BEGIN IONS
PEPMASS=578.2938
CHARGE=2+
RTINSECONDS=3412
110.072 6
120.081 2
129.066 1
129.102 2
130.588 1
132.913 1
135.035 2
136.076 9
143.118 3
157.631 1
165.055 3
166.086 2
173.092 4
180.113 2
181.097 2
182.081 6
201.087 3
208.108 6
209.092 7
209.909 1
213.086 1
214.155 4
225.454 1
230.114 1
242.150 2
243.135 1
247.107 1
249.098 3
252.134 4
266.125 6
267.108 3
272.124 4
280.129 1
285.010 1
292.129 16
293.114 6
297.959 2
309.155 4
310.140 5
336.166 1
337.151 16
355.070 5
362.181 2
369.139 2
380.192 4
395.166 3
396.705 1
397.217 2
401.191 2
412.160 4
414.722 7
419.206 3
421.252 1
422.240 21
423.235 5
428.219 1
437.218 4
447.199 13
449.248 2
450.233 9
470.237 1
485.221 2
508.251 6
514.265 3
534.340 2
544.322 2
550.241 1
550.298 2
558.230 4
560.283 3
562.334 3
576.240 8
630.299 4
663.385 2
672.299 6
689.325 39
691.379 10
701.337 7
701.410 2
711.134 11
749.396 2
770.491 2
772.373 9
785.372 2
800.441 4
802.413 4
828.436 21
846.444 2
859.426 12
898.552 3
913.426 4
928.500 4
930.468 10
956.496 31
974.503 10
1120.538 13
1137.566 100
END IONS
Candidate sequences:
- QPAGILEHQY 0.99
PTMs: none
Intensity explained: 52%
Bonds covered: 9 of 9
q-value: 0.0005
Protein: Intermembrane lipid transfer protein VPS13C (VPS13C, Q709C8)
Measured neutral mass: 1154.573 Da
Order not fixed by the main ion series: none
Labelled peaks:
- y1, 182.081
- y2, 310.140
- y3, 447.199
- y4, 576.240
- y5, 689.325
- y6, 802.413
- y7, 859.426
- y8, 930.468
- y9²⁺, 514.265
- b8, 846.444
- b9, 974.503
- y2-H2O, 292.129
- y2-NH3, 293.114
- y4-H2O, 558.230
- y5-NH3, 672.299
- b2-H2O, 208.108
- b2-NH3, 209.092
- b3-NH3, 280.129
- b4-H2O, 336.166
- b4-NH3, 337.151
- b5-H2O, 449.248
- b5-NH3, 450.233
- b6-H2O, 562.334
- b7-H2O, 691.379
- b8-H2O, 828.436
- b8-H2O²⁺, 414.722
- b9-H2O, 956.496
- AG internal, 129.066
- AGI internal, 242.150
- LE internal, 243.135
- EH-H2O internal, 249.098
- HQ internal, 266.125
- EH internal, 267.108
- LEH-H2O internal, 362.181
- LEH internal, 380.192
- EHQ internal, 395.166
- LEHQ internal, 508.251
- immonium H, 110.072
- immonium Y, 136.076
Another precursor seems to contribute: AEALAAAQQHF (2+, m/z 578.79): y1 166.086, b2 201.087, b3 272.124, y5 630.299, y6 701.337, y7 772.373

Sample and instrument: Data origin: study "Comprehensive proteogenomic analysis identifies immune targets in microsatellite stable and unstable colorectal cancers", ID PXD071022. The sample comes from Homo sapiens. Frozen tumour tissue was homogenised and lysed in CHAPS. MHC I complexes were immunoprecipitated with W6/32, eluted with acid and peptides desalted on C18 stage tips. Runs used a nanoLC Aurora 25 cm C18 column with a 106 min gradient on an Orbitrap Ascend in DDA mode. The sample: material: primary tumor tissue (sigmoid colon); clinical group: colon adenocarcinoma; extract: HLA class I peptides (W6/32 immunoprecipitation). Take into account that no protease digestion was applied to these peptides. The instrument in this experiment was Orbitrap Ascend.